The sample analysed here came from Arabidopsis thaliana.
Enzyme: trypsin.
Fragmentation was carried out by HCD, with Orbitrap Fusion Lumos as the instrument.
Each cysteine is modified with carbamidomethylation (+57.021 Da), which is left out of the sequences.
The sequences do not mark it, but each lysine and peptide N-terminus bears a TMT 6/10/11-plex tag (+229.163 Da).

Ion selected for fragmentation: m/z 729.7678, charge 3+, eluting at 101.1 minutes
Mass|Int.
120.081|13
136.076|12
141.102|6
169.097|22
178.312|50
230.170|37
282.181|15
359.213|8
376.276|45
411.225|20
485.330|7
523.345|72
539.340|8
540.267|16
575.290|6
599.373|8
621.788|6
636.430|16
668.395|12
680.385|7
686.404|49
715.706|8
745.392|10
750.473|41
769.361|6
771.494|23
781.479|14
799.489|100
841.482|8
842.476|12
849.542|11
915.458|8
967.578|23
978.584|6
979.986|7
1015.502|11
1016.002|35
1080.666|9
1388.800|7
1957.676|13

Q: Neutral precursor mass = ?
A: Multiplying (m/z − 1.00728) by 3 gives a neutral mass of 2186.282 Da.

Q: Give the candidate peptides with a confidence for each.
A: VGVNSIPAIEEVNIFK
Assignment confidence: 0.99
Runners-up: n/a

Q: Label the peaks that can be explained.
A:
120.08 → imm(F)
141.10 → int PA-28
169.10 → int PA
230.17 → whole tag
282.18 → int IPA
376.28 → y1
411.23 → int PAIE
485.33 → b3
523.35 → y2
540.27 → int PAIEE
599.37 → b4
636.43 → y3
668.40 → b5-18
686.40 → b5
750.47 → y4
771.49 → a6
781.48 → b6-18
799.49 → b6
849.54 → y5
967.58 → b8
978.58 → y6
1080.67 → b9
1388.80 → y10

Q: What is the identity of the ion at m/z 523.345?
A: Ion: y2. m/z: 523.345. Corresponds to the last 2 residues (FK), charge 1+.

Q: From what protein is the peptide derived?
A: Nascent polypeptide-associated complex subunit beta (At1g73230, Q9CAT7), residues 46 to 61.

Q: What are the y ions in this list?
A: y1, y2, y3, y4, y5, y6 and y10.

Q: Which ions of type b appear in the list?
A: b3, b4, b5, b6, b8 and b9.